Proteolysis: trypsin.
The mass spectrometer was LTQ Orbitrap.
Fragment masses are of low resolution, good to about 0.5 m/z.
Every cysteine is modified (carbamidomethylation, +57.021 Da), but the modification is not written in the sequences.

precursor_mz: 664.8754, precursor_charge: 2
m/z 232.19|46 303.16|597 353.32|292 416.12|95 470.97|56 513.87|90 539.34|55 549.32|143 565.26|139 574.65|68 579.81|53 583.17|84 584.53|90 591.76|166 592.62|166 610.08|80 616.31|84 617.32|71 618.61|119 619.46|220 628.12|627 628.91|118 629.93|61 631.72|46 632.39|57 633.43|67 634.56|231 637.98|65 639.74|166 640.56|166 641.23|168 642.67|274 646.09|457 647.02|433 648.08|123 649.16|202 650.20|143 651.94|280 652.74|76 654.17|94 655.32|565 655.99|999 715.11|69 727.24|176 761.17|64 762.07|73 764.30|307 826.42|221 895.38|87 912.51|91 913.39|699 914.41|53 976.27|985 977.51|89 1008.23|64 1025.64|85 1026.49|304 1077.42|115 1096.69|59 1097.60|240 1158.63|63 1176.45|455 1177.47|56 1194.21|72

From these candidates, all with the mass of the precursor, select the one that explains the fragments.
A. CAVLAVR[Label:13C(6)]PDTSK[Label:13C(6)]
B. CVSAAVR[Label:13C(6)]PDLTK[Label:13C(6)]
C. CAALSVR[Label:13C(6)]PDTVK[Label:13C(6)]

Choice C (CAALSVR[Label:13C(6)]PDTVK[Label:13C(6)]). A count of matched b and y ions gives 6 for A, 3 for B and 18 for C.

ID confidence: 0.99
What each peak is: b3 (303.16); b4 (416.12); y9²⁺ (513.87); b10²⁺ (539.34); y10²⁺ (549.32); y5 (565.26); p-H2O²⁺ (655.99); y6 (727.24); b7 (764.30); y7 (826.42); y8-H2O (895.38); y8 (913.39); y8 M+1 (914.41); b9 (976.27); y9 (1026.49); b10 (1077.42); y10 (1097.60); b11-H2O (1158.63); b11 (1176.45); b11 M+1 (1177.47)